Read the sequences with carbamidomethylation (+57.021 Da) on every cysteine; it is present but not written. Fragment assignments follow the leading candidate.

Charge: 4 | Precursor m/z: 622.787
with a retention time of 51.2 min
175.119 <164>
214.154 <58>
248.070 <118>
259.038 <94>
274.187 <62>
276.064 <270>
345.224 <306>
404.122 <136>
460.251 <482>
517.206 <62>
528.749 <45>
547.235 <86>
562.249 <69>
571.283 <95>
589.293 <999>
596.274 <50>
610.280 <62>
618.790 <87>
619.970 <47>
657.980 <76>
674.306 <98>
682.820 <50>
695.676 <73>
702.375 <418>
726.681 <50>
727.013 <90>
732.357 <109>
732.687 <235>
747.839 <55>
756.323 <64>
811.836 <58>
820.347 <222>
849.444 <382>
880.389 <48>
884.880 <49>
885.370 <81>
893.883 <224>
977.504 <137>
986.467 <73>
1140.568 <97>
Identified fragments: 175.119 (y1 +R), 274.187 (y2 +V), 345.224 (y3 +A), 460.251 (y4 +D), 589.293 (y5 +E), 702.375 (y6 +L), 849.444 (y7 +F), 977.504 (y8 +Q), 1140.568 (y9 +Y), 986.467 (y16++), 657.980 (y16+++), 695.676 (y17+++ +L), 276.064 (b2 +DC), 404.122 (b3 +Q), 517.206 (b4 +L), 756.323 (b12++), 820.347 (b13++ +Q), 547.235 (b13+++), 893.883 (b14++ +F), 571.283 (y5-H2O), 811.836 (b13-NH3++), 884.880 (b14-H2O++), 885.370 (b14-NH3++), 248.070 (a2)
Proposed sequence: DCQLN[Deamidated]AHKDHQYQFLEDAVR
Match probability: 0.65
Next best: DCQLNAHKDHQ[Deamidated]YQFLEDAVR 0.25
Protein's organism: Homo sapiens; Observed mass: 2487.119 Da

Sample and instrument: organism=Homo sapiens. Recorded for this sample: strain: HEK293T; material: cells; genotype: FLAG-KAP1 overexpression. The peptides come from proteins digested with trypsin. For these measurements the instrument was Q Exactive and fragmentation was done by HCD.